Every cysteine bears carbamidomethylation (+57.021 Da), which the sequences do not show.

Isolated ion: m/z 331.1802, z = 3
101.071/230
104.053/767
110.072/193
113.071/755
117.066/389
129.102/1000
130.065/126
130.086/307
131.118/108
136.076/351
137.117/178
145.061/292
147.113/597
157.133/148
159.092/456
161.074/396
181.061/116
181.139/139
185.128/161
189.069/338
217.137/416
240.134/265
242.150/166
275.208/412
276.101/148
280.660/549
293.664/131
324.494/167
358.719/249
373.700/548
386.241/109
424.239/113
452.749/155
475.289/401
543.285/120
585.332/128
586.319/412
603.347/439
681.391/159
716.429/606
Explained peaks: 147.113: y1 +K, 275.208: y2 +K, 475.289: y4 +AE, 603.347: y5 +Q, 716.429: y6 +L, 358.719: y6 2+, 424.239: y7 2+ +M, 452.749: y8 2+ +G, 145.061: b2 +SG, 276.101: b3 +M, 129.102: y1-H2O, 130.086: y1-NH3, 386.241: y3-H2O, 585.332: y5-H2O, 586.319: y5-NH3, 293.664: y5-NH3 2+, 117.066: a2, 161.074: int(GM-CO), 189.069: int(GM), 242.150: int(LQ), 101.071: immonium Q, 104.053: immonium M
Hits:
- SGMLQAEKK | 0.99
Modifications: none; Monoisotopic mass: 990.5168 Da; Precursor mass error: +2.0 ppm; Source protein: Nucleoprotein TPR (TPR, P12270); Residues: 1318-1326; Taxon: Homo sapiens; Residues the ladder does not order: A6-E7

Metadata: Taxonomy: Homo sapiens. Experimental condition: extract: whole proteome; method: triplex SILAC (light/medium/heavy), basic reversed-phase fractionation, Q Exactive; silac mix: light DMSO, medium lenalidomide 1 uM, heavy lenalidomide 10 uM; fraction: 10. Cleaved with trypsin. Method used for fragmentation: HCD.